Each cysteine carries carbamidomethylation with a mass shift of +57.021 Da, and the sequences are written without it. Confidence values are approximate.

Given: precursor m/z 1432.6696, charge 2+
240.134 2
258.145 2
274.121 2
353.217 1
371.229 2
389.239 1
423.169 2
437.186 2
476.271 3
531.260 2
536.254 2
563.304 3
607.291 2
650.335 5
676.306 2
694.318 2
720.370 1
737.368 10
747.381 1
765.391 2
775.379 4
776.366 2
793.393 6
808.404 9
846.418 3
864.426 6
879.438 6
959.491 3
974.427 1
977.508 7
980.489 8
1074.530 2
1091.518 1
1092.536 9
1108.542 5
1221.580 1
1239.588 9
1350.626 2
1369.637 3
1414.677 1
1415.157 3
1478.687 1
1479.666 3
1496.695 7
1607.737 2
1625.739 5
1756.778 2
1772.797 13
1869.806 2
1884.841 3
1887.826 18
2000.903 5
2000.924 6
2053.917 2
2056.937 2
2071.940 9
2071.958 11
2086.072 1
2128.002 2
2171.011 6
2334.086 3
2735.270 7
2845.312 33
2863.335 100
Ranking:
  EKLCYVALDFEQEMQTAASSSSIEK, 50%
  EKLCYVALDFEQEMQTAASSSSLEK, 50%
I/L variants: identical fragment masses.
Peak annotations (top candidate):
  240.134 b2-18
  258.145 b2
  274.121 int(LC)
  353.217 b3-18
  371.229 b3
  389.239 y3
  423.169 int(CYV)
  437.186 int(LCY)
  476.271 y4
  531.260 b4
  536.254 int(LCYV)
  563.304 y5
  650.335 y6
  676.306 b5-18
  694.318 b5
  737.368 y7
  765.391 a6
  775.379 b6-18
  776.366 b6-17
  793.393 b6
  808.404 y8
  846.418 b7-18
  864.426 b7
  879.438 y9
  959.491 b8-18
  977.508 b8
  980.489 y10
  1074.530 b9-18
  1091.518 y11-17
  1092.536 b9
  1108.542 y11
  1221.580 b10-18
  1239.588 b10
  1350.626 b11-18
  1478.687 b12-18
  1479.666 b12-17
  1496.695 b12
  1607.737 b13-18
  1625.739 b13
  1756.778 b14
  1772.797 y16
  1869.806 y17-18
  1884.841 b15
  1887.826 y17
  2000.903 y18
  2053.917 y19-18
  2056.937 b17
  2071.940 y19
  2171.011 y20
  2334.086 y21
  2735.270 y24

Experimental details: The sample was taken from Nematostella vectensis. Digest: trypsin. What were the spectra measured on? Q Exactive. Where isotope peaks gave a fragment's charge, it was converted to its singly charged m/z.